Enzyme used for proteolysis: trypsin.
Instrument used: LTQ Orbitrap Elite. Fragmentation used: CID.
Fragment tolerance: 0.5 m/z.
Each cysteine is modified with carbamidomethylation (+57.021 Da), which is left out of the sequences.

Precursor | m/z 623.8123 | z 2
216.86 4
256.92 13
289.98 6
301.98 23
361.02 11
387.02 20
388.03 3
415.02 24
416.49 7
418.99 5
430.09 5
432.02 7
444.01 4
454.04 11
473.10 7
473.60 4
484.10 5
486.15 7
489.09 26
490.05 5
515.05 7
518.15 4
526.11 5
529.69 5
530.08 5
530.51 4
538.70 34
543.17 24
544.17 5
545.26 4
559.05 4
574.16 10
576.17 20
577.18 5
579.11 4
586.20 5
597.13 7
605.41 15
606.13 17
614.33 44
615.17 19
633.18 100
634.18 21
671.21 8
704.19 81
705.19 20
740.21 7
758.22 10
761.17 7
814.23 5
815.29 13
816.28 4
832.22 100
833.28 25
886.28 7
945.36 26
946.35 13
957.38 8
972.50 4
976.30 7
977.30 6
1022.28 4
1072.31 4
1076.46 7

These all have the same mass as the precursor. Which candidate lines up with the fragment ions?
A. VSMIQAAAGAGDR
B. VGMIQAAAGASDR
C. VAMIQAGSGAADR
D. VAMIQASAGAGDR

(C)
Ion matches (b and y): 7 for A, 7 for B, 24 for C and 16 for D.

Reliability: 99%
Labelled peaks:
  289.98 y2
  361.02 y3
  432.02 y4
  489.09 y5
  576.17 y6
  633.18 y7
  704.19 y8
  832.22 y9
  945.36 y10
  473.10 y10++
  1076.46 y11
  538.70 y11++
  574.16 y12++
  301.98 b3
  543.17 b5
  671.21 b7
  758.22 b8
  815.29 b9
  886.28 b10
  957.38 b11
  1072.31 b12
  559.05 y6-NH3
  814.23 y9-H2O
  526.11 b5-NH3
  597.13 b6-NH3
  740.21 b8-H2O
  387.02 a4
  586.20 a6
  415.02 b4 or y4-NH3
  490.05 y5 isotope
  544.17 b5 isotope
  577.18 y6 isotope
  634.18 y7 isotope
  705.19 y8 isotope
  816.28 b9 isotope
  833.28 y9 isotope
  946.35 y10 isotope